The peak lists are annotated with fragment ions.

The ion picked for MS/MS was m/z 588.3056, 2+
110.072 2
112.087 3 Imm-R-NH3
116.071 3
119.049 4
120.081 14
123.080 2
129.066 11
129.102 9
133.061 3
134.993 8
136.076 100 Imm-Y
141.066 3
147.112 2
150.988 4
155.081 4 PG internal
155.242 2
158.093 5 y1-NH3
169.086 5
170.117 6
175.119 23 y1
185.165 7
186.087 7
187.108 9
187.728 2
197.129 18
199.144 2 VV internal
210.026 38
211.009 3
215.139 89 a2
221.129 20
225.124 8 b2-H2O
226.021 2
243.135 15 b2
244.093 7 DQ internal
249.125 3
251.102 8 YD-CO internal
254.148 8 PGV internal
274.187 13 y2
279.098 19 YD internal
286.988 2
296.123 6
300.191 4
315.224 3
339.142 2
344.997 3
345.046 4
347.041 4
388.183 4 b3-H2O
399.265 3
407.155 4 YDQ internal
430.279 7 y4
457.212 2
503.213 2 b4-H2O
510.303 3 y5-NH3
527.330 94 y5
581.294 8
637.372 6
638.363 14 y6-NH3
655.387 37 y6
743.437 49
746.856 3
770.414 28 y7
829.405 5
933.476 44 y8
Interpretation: EIYDQPGVVR
Estimated confidence: very high, 99%
Modifications: none; Chemical formula: C52H82N14O17; Precursor error: -1.4 ppm; Share of listed intensity explained: 65%; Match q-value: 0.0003; Protein match: Glutamine--fructose-6-phosphate aminotransferase [isomerizing] (glmS, Q31QV3); Protein positions: 265-274; Observed mass: 1174.597 Da

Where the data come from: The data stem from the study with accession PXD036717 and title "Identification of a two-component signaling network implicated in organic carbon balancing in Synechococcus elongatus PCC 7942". Sampled organism(s): Synechococcus elongatus PCC 7942 = FACHB-805. Conditions of this sample: strain: PCC 7942; material: cells; genotype: sucrose export strain (CscB-SPS); extract: streptavidin-enriched biotinylated proteins; comparison: RpaA-APEX2 bait versus parent strain without fusion. Digestion enzyme: trypsin. Instrument for these spectra: Q Exactive. Note that fragments of known charge are reported as if singly charged.